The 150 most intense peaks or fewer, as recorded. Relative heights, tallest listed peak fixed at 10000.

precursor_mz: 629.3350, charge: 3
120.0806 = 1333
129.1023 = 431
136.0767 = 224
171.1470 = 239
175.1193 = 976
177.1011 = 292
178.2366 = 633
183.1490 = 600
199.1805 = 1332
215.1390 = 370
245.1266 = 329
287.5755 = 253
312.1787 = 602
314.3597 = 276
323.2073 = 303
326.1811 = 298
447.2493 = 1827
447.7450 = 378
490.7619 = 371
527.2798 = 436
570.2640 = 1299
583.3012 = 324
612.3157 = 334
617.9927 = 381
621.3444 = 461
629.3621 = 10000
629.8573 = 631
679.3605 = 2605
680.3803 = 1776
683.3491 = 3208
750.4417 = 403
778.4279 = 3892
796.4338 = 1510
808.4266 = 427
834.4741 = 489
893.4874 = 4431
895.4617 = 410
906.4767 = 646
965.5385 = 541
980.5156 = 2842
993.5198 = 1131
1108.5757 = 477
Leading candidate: FRDFLVQSPLLEEHR
Reliability: near certain
Alternatives: n/a
Theoretical neutral mass: 1884.9846 Da; Precursor error: -0.8 ppm; Matched intensity: 55%; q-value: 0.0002; Protein match: Arginyl-tRNA--protein transferase 1 (LOC113492486, A0A7E5VBU5); Residues: 295-309
Peak labels: 175.1193 (y1 +R) | 312.1787 (y2 +H) | 570.2640 (y4 +EE) | 683.3491 (y5 +L) | 796.4338 (y6 +L) | 893.4874 (y7 +P) | 447.2493 (y7^2) | 980.5156 (y8 +S) | 490.7619 (y8^2) | 1108.5757 (y9 +Q) | 679.3605 (b5) | 778.4279 (b6 +V) | 906.4767 (b7 +Q) | 993.5198 (b8 +S) | 120.0806 (imm F)

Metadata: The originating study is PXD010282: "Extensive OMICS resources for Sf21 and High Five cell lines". The study covers Spodoptera frugiperda and Trichoplusia ni. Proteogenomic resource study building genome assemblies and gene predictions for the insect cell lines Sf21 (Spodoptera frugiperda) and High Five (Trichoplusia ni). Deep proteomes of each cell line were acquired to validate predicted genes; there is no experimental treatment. Conditions of this sample: strain: High Five; material: cells; extract: tryptic peptides, high pH reversed-phase prefractionated; method: MaxQuant Andromeda peak list, HCD FTMS. Digested with trypsin. Where isotope peaks gave a fragment's charge, it was converted to its singly charged m/z.